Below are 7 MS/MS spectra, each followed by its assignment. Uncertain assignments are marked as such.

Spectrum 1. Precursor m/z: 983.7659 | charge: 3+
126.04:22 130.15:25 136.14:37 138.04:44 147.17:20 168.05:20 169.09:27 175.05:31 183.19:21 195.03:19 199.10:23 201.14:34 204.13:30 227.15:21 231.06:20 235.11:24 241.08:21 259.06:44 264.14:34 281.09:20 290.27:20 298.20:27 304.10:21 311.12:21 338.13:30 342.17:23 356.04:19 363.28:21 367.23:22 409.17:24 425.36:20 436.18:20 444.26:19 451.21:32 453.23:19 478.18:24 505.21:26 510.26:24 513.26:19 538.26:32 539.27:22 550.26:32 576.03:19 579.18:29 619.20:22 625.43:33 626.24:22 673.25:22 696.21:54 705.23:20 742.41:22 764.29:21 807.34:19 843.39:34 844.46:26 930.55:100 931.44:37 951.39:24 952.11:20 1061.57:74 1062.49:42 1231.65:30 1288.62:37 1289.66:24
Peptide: unknown

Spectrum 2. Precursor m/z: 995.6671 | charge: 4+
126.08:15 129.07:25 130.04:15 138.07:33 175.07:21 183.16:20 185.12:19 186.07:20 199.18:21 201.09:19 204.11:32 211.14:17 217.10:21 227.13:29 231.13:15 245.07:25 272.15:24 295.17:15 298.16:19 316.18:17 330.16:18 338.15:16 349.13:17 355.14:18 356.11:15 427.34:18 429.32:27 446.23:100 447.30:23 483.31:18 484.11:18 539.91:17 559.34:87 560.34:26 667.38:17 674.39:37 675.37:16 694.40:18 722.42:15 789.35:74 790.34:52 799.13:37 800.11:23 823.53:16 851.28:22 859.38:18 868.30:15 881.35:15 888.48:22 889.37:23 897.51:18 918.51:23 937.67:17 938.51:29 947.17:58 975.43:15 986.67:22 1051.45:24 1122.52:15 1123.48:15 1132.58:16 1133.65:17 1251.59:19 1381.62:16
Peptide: TDVLGVHEAEAEEPEAGKS[Phospho]EAEDDEEDEVDDLPSSR as its M+1 isotope
Reliability: 99%
Assignments:
y3 349.13
y4 446.23
y5 559.34
y6 674.39
y7 789.35
y8 888.48
y10 1132.58
y17++ 975.43
b2 217.10
b3 316.18
b4 429.32
b7 722.42
b10 1051.45
b11 1122.52
b2-H2O 199.18
b3-H2O 298.16
a7 694.40
y1 or y3++ 175.07
b12 or y22++ 1251.59
y4 isotope 447.30
y5 isotope 560.34
y6 isotope 675.37

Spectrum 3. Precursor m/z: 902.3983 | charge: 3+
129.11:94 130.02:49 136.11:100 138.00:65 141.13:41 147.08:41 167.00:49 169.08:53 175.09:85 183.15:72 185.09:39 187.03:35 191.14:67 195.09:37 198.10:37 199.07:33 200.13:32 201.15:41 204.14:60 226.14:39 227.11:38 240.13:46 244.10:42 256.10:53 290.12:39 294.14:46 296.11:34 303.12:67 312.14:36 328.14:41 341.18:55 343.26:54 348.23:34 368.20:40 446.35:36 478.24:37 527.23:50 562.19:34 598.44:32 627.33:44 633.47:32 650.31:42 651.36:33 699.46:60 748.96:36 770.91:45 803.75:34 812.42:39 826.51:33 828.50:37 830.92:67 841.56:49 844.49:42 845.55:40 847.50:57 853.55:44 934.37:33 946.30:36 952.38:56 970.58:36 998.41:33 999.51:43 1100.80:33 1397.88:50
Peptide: unassigned

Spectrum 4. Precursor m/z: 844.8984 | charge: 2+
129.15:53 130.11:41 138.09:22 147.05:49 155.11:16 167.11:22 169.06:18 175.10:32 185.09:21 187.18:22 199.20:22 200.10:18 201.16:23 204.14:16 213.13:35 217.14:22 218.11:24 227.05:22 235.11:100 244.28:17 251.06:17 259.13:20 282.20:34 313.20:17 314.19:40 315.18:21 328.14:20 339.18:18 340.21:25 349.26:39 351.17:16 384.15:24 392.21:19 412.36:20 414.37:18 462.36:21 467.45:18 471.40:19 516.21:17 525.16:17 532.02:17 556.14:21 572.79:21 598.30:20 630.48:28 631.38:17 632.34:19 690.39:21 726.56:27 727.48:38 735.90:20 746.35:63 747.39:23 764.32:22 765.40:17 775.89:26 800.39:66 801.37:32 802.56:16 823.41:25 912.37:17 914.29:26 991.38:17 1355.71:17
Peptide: not identified

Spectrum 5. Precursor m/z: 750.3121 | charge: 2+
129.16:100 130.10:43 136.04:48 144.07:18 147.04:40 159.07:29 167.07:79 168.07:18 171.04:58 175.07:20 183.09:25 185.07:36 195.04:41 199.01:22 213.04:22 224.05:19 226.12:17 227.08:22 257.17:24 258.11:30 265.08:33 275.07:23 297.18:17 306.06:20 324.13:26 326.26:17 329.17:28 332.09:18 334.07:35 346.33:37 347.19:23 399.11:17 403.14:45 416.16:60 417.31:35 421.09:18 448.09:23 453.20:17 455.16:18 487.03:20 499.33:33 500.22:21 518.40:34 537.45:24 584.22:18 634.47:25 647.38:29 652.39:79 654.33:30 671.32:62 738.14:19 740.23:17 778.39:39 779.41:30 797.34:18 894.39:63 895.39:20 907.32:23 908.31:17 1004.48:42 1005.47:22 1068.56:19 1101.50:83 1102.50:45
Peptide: not identified

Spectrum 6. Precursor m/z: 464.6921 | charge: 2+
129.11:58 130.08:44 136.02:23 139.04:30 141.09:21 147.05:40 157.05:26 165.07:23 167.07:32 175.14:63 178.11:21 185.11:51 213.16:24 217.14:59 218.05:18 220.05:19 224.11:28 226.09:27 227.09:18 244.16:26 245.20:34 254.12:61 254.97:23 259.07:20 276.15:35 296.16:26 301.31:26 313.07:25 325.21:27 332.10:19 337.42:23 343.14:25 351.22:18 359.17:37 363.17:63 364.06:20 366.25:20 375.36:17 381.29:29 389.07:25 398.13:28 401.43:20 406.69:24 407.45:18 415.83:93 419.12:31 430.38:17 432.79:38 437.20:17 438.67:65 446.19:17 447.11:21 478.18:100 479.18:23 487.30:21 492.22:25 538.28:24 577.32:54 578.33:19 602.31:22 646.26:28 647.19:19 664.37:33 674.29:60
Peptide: S[Phospho]PSVDSTR
Reliability: 98%
Assignments:
y1 175.14
y2 276.15
y3 363.17
y4 478.18
y5 577.32
y6 664.37
y7++ 381.29
b2-H3PO4 167.07
b3-H3PO4 254.12
prec-H3PO4++ 415.83
y3 isotope 364.06
y4 isotope 479.18
y5 isotope 578.33

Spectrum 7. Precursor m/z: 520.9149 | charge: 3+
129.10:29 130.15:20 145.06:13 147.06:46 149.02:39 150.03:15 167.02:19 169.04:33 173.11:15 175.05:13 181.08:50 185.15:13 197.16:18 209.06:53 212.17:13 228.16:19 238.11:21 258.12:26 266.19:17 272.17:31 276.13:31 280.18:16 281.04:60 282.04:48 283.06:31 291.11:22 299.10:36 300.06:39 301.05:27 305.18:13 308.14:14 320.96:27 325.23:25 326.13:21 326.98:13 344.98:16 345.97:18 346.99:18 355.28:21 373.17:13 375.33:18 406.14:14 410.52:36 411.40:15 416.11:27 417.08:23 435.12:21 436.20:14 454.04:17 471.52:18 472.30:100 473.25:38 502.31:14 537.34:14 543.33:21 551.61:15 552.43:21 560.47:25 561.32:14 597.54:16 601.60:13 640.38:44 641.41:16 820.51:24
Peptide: EPVQTAQS[Phospho]PAPVEK
Reliability: 98%
Assignments:
y1 147.06
y2 276.13
y3 375.33
y4 472.30
y5 543.33
y5++ 272.17
y6 640.38
y1-H2O 129.10
y2-H2O 258.12
b2-H2O 209.06
b3-H2O 308.14
y4 isotope 473.25
y6 isotope 641.41

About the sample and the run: The origin of the sample is Mus musculus. MS used: Orbitrap Fusion Lumos. Low-resolution MS/MS; allow 0.5 m/z on fragment masses.